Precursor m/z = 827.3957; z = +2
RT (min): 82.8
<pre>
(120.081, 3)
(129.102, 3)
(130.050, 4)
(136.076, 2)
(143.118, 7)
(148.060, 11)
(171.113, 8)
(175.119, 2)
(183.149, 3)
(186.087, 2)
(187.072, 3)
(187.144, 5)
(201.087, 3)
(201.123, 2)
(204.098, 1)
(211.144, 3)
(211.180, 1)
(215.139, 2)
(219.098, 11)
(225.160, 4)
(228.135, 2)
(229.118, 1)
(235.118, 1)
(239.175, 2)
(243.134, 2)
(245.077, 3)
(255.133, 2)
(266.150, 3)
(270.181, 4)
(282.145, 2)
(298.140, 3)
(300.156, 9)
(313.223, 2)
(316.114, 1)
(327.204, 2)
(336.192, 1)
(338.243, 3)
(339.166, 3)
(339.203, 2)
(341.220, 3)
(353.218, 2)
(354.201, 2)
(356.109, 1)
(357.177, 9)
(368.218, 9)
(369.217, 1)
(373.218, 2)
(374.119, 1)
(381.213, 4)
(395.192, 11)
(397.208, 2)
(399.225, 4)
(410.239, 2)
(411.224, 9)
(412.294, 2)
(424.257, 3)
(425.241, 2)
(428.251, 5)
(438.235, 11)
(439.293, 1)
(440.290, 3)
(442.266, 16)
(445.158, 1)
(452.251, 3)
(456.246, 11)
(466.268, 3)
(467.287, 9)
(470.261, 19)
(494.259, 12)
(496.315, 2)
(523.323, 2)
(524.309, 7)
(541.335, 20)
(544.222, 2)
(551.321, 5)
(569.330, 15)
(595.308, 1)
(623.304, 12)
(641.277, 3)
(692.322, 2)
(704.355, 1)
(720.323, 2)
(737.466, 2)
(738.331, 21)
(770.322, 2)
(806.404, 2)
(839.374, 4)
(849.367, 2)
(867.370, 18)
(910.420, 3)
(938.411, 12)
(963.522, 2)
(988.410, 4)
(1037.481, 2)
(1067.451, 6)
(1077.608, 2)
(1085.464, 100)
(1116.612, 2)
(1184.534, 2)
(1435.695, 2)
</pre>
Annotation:
130.050  y1-H2O
143.118  a2
148.060  y1
171.113  b2
187.072  int EG
201.087  y2-H2O
201.123  int EV-CO
215.139  int LE-CO
219.098  y2
229.118  int EV
243.134  int LE
245.077  int ED
266.150  int PPA
270.181  int GLV
282.145  b3-H2O
298.140  int PAE
300.156  b3
316.114  int DEA
339.166  b4-H2O
356.109  int EDE-H2O
357.177  b4
374.119  int EDE
395.192  int PPAE
397.208  int PAEV
399.225  int EGLV
442.266  a5
445.158  y4-H2O
452.251  b5-H2O
470.261  b5
494.259  int PPAEV
541.335  a6
551.321  b6-H2O
569.330  b6
623.304  int PPAEVE
641.277  int PAEVED
963.522  b10
988.410  y9
1067.451  y10-H2O
1085.464  y10
1184.534  y11
1435.695  b14
Candidates, best first: {"GLEGLVPPAEVEDEAE": 0.99}
Mods: none; Share of listed intensity explained: 60%; Bond coverage: 9 of 15; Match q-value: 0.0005; Observed mass: 1652.777 Da

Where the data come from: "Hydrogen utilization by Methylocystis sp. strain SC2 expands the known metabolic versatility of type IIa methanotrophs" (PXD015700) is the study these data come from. Organism: Methylocystis hydrogenophila. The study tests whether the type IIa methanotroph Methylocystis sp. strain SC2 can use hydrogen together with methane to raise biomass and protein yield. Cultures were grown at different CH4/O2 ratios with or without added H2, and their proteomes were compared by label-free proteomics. Conditions of this sample: strain: SC2; material: cells. Digest: trypsin. Spectra from Q Exactive.